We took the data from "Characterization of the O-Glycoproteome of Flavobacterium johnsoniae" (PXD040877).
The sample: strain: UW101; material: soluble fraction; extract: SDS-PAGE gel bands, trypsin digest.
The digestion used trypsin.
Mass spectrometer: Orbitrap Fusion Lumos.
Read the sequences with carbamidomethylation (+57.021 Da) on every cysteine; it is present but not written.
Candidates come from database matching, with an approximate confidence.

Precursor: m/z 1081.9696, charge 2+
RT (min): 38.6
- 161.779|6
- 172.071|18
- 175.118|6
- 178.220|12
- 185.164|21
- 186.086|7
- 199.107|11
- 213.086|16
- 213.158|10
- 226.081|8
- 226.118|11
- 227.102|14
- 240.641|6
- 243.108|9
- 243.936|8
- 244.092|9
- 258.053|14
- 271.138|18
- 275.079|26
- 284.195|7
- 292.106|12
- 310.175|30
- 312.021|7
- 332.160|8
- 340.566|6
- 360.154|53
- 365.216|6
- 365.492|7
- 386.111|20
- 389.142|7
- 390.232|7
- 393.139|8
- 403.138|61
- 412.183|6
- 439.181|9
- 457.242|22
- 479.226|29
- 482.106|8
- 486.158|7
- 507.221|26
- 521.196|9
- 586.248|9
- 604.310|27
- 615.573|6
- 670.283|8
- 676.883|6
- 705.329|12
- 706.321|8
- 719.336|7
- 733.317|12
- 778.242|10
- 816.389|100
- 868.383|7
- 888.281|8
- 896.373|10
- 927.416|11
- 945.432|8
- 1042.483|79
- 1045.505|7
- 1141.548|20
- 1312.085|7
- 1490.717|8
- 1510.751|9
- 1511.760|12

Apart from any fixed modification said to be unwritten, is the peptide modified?
Negative.

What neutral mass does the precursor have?
Computed: 2161.925 Da. Method: (m/z − 1.00728) × 2.

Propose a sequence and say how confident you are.
CNQYNDQVVPEPDFFYK
Estimated confidence: 99%
Close rivals: nothing close

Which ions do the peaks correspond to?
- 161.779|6 ?
- 172.071|18 ?
- 175.118|6 ?
- 178.220|12 ?
- 185.164|21 ?
- 186.086|7 ?
- 199.107|11 int PE-CO
- 213.086|16 int PD
- 213.158|10 ?
- 226.081|8 ?
- 226.118|11 ?
- 227.102|14 int PE
- 240.641|6 ?
- 243.108|9 int NQ
- 243.936|8 ?
- 244.092|9 int DQ
- 258.053|14 b2-NH3
- 271.138|18 ?
- 275.079|26 b2
- 284.195|7 ?
- 292.106|12 ?
- 310.175|30 y2
- 312.021|7 ?
- 332.160|8 ?
- 340.566|6 ?
- 360.154|53 int PDF
- 365.216|6 ?
- 365.492|7 ?
- 386.111|20 b3-NH3
- 389.142|7 ?
- 390.232|7 ?
- 393.139|8 int YND
- 403.138|61 b3
- 412.183|6 ?
- 439.181|9 int PEPD
- 457.242|22 y3
- 479.226|29 ?
- 482.106|8 ?
- 486.158|7 ?
- 507.221|26 int PDFF
- 521.196|9 int QYND
- 586.248|9 int PEPDF
- 604.310|27 y4
- 615.573|6 ?
- 670.283|8 int PDFFY
- 676.883|6 ?
- 705.329|12 ?
- 706.321|8 ?
- 719.336|7 y5
- 733.317|12 int PEPDFF
- 778.242|10 b6-NH3
- 816.389|100 y6
- 868.383|7 ?
- 888.281|8 ?
- 896.373|10 ?
- 927.416|11 y7-H2O
- 945.432|8 y7
- 1042.483|79 y8
- 1045.505|7 ?
- 1141.548|20 y9
- 1312.085|7 ?
- 1490.717|8 ?
- 1510.751|9 ?
- 1511.760|12 ?